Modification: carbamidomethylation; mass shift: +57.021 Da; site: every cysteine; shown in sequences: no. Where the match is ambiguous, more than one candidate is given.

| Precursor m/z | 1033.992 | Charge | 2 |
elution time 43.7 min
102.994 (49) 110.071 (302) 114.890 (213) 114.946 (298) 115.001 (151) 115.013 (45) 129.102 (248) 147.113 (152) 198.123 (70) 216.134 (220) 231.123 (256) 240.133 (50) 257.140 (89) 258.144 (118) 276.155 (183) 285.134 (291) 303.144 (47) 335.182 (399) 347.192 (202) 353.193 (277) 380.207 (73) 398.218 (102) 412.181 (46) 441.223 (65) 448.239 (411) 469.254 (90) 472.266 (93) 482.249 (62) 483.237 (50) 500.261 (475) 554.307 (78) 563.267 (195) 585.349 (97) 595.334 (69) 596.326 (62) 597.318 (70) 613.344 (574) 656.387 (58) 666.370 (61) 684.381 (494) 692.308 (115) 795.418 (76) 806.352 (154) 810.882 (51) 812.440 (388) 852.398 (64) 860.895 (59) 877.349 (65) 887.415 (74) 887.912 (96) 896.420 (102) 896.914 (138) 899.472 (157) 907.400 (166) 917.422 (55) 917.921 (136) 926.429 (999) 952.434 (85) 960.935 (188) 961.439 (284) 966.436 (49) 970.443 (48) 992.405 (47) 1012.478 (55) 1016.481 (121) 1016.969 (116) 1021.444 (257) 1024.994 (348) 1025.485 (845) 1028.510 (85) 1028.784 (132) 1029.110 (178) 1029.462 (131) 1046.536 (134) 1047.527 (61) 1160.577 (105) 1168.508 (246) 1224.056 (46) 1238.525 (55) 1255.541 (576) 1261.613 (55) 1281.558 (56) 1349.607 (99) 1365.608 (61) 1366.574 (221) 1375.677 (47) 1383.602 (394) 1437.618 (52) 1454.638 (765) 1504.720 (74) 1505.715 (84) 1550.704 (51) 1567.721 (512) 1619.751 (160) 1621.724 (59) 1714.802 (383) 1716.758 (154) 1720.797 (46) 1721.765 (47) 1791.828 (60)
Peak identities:
| m/z | ion |
|---|---|
| 147.113 | y1+ |
| 276.155 | y2+ |
| 347.192 | y3+ |
| 448.239 | y4+ |
| 563.267 | y5+ |
| 692.308 | y6+ |
| 806.352 | y7+ |
| 907.400 | y8+ |
| 1021.444 | y9+ |
| 1168.508 | y10+ |
| 1255.541 | y11+ |
| 1383.602 | y12+ |
| 1454.638 | y13+ |
| 1567.721 | y14+ |
| 1714.802 | y15+ |
| 926.429 | y16++ |
| 216.134 | b2+ |
| 353.193 | b3+ |
| 500.261 | b4+ |
| 613.344 | b5+ |
| 684.381 | b6+ |
| 812.440 | b7+ |
| 899.472 | b8+ |
| 1046.536 | b9+ |
| 1160.577 | b10+ |
| 1375.677 | b12+ |
| 1504.720 | b13+ |
| 1619.751 | b14+ |
| 1720.797 | b15+ |
| 860.895 | b15++ |
| 1791.828 | b16+ |
| 896.420 | b16++ |
| 960.935 | b17++ |
| 129.102 | y1-H2O+ |
| 258.144 | y2-H2O+ |
| 1238.525 | y11-NH3+ |
| 1366.574 | y12-NH3+ |
| 1437.618 | y13-NH3+ |
| 1550.704 | y14-NH3+ |
| 917.422 | y16-H2O++ |
| 917.921 | y16-NH3++ |
| 198.123 | b2-H2O+ |
| 335.182 | b3-H2O+ |
| 482.249 | b4-H2O+ |
| 483.237 | b4-NH3+ |
| 595.334 | b5-H2O+ |
| 666.370 | b6-H2O+ |
| 795.418 | b7-NH3+ |
| 887.415 | b16-H2O++ |
| 887.912 | b16-NH3++ |
| 952.434 | b17-NH3++ |
| 472.266 | a4+ |
| 585.349 | a5+ |
| 656.387 | a6+ |
| 1024.994 | prec-H2O++ |
| 1025.485 | prec-NH3++ |
| 257.140 | int. HF-CO |
| 285.134 | int. HF |
| 398.218 | int. HFL |
| 469.254 | int. HFLA |
| 110.071 | immonium H |
| 896.914 | b16++ isotope |
| 961.439 | b17++ isotope |
| 1505.715 | b13+ isotope |
Best hit: SKHFLAQSFNTNEDTAEK, very strong, 99%
Modifications: none
Elemental formula: C89H135N25O32
Theoretical neutral mass: 2065.9705 Da
Share of listed intensity explained: 81%
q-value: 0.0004
Precursor neutral mass: 2065.969 Da
Peptide ends: one end was not made by the enzyme
Residues the ladder does not order: S1-K2

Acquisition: Sample details: material: tempeh; extract: SDS lysate, S-Trap tryptic peptides. Proteolysis: trypsin. Instrument and fragmentation method: Orbitrap Exploris 480, HCD.